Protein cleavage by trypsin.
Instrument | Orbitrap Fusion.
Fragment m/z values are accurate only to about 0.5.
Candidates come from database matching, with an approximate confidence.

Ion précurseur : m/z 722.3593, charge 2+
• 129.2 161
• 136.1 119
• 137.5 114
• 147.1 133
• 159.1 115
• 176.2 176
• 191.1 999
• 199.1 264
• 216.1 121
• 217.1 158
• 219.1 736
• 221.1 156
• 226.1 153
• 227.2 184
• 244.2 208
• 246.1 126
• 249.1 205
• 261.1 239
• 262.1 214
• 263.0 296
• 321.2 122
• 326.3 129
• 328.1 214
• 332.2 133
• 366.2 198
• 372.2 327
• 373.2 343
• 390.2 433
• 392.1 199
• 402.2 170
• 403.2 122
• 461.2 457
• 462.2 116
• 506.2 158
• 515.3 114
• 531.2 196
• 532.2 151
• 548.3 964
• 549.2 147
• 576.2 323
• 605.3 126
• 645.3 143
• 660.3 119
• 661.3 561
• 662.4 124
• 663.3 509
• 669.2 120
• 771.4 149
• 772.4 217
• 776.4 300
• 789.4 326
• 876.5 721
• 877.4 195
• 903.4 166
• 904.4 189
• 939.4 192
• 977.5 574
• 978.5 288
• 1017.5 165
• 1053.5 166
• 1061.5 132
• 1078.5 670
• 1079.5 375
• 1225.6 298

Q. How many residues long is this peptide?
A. A total of 13 residues.

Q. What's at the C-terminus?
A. The residue is lysine (K).

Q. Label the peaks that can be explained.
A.
y1 +K: 147.1
y2 +D: 262.1
y3 +Q: 390.2
y4 +A: 461.2
y5 +S: 548.3
y6 +L: 661.3
y7 +Q: 789.4
y8 +S: 876.5
y9 +T: 977.5
y10 +T: 1078.5
y11 +F: 1225.6
b2 +AF: 219.1
b3 +F: 366.2
y3-H2O: 372.2
y3-NH3: 373.2
y5-NH3: 531.2
y7-H2O: 771.4
y7-NH3: 772.4
y10-NH3: 1061.5
a2: 191.1
y4 iso1: 462.2
y5 iso1: 549.2
y6 iso1: 662.4
y8 iso1: 877.4
y9 iso1: 978.5
y10 iso1: 1079.5

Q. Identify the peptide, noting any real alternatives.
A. AFFTTSQLSAQDK
Estimated confidence: 0.99
Alternatives: -

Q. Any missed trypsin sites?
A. Zero missed sites.

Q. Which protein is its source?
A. 9,9'-di-cis-zeta-carotene desaturase (Tery_3954, Q10XP3), residues 111 to 123.